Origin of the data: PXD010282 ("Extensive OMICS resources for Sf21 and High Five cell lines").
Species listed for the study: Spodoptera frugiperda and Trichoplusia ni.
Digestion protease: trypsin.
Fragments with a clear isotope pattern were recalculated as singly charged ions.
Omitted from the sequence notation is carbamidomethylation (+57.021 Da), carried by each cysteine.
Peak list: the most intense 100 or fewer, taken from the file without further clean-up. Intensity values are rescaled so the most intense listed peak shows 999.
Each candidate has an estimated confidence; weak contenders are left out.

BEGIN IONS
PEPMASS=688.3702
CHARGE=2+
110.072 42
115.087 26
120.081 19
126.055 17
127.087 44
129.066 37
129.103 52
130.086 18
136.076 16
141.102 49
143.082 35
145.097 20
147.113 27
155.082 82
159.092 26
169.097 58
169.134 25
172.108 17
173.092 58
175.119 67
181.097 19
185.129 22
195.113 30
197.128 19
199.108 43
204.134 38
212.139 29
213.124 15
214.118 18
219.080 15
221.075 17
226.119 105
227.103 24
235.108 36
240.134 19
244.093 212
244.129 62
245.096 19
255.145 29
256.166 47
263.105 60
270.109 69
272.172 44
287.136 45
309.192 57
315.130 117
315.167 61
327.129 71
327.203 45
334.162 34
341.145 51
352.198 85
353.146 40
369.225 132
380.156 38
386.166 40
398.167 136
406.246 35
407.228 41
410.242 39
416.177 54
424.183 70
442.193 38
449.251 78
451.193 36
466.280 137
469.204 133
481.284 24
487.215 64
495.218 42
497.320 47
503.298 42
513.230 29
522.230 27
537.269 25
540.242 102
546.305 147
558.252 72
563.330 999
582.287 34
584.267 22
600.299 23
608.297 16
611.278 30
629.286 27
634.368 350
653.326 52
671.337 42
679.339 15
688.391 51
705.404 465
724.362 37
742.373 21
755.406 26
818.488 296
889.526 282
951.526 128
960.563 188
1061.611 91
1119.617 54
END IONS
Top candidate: AGDATAALAAPPPPR, probability 99%
Matched intensity: 73%
Cleavages seen: 13 of 14
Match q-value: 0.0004
Order taken from the database: A1-G2
Fragment matches: 175.119 is y1 | 272.172 is y2 | 369.225 is y3 | 466.280 is y4 | 563.330 is y5 | 634.368 is y6 | 705.404 is y7 | 818.488 is y8 | 889.526 is y9 | 960.563 is y10 | 1061.611 is y11 | 129.066 is b2 | 244.093 is b3 | 315.130 is b4 | 416.177 is b5 | 487.215 is b6 | 558.252 is b7 | 671.337 is b8 | 742.373 is b9 | 255.145 is y2-NH3 | 352.198 is y3-NH3 | 449.251 is y4-NH3 | 546.305 is y5-NH3 | 398.167 is b5-H2O | 469.204 is b6-H2O | 540.242 is b7-H2O | 653.326 is b8-H2O | 724.362 is b9-H2O | 287.136 is a4 | 115.087 is int. AA-CO | 141.102 is int. AP-CO | 143.082 is int. AA | 145.097 is int. AT-CO | 155.082 is int. AT-H2O | 169.097 is int. AP | 173.092 is int. AT | 185.129 is int. AL | 195.113 is int. PP | 226.119 is int. ATA-H2O | 240.134 is int. AAP | 244.129 is int. ATA | 256.166 is int. AAL | 315.167 is int. ATAA | 327.203 is int. AALA | 245.096 is b3 M+1